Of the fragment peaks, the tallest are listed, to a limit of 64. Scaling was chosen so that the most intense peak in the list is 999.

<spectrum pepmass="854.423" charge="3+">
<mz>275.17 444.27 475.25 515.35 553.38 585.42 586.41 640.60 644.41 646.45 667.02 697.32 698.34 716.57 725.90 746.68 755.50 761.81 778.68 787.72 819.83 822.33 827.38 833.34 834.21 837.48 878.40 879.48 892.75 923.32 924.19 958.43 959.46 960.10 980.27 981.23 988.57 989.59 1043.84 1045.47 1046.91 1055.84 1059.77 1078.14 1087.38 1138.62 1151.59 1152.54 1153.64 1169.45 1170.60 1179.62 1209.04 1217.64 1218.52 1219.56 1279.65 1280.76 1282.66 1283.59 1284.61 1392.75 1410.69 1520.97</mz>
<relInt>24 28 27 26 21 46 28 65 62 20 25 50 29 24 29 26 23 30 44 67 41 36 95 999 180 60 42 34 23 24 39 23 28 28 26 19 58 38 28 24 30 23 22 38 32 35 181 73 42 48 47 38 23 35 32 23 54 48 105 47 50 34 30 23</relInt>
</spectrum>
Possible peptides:
- SRAEAESM[Oxidation]YQIKYE[Methyl]ELQSLAGK, probability 0.60
- SRAEAESM[Oxidation]YQIKYEE[Methyl]LQSLAGK, probability 0.30
Protein: Keratin, type II cytoskeletal 8 (KRT8, P05787)
Taxon: Homo sapiens
Fragment ions for the first candidate: y3 at 275.17; y5 at 475.25; y7 at 716.57; y9 at 988.57; y10 at 1151.59; y11 at 1279.65; y11++ at 640.60; y13 at 1520.97; y16++ at 959.46; y18++ at 1059.77; b4 at 444.27; b5 at 515.35; b6 at 644.41; b8 at 878.40; b10 at 1169.45; b11 at 1282.66; b12 at 1410.69; b20++ at 1179.62; y8-H2O at 827.38; y14-H2O++ at 833.34; y9 M+1 at 989.59; y11 M+1 at 1280.76; b11 M+1 at 1283.59

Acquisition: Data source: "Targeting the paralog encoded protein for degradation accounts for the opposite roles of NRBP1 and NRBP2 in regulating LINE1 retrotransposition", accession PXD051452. Origin (species): Homo sapiens. The sample: strain: MCF-7; material: cells; extract: immunoprecipitate, in-gel trypsin digest. Digestion of the proteins employed trypsin. Fragments were measured at unit resolution, so match them within 0.5 m/z.